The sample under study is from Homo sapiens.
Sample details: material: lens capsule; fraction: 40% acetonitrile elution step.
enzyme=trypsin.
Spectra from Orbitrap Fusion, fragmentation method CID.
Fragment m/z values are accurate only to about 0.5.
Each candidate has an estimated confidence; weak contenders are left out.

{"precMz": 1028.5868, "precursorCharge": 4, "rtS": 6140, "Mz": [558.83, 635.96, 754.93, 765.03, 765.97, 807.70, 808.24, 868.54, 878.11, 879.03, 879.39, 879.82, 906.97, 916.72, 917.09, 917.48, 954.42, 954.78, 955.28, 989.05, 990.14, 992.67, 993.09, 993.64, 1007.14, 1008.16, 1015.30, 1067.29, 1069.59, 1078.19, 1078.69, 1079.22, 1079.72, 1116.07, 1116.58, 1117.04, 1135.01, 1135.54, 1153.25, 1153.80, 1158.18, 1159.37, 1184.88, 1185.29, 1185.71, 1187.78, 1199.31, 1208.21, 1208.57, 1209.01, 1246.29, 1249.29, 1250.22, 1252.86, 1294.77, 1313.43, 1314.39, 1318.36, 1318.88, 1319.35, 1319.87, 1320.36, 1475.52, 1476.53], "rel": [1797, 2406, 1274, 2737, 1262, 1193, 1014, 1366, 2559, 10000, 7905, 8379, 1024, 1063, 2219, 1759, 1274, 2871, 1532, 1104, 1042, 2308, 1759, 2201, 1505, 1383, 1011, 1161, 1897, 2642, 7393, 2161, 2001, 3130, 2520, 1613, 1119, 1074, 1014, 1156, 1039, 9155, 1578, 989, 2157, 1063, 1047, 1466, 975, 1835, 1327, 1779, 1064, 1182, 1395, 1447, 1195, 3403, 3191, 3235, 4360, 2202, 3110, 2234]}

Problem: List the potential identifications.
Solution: (+229.16)-DVDNAYMIK(+229.16)VELQSK(+229.16)VDLLNQEIEFLK(+229.16)
Posterior probability: 99%

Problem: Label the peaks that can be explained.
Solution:
635.96 y3
765.03 y4
878.11 y5
1007.14 y6
1249.29 y8
1475.52 y10
1067.29 y14++
1187.78 y16++
1184.88 y24+++
558.83 b3
906.97 b6
1318.36 b17++
879.39 b17+++
1078.69 b22+++
1116.07 b23+++
1159.37 b24+++
868.54 b11++ or y18+++
765.97 y4 isotope
1250.22 y8 isotope
1476.53 y10 isotope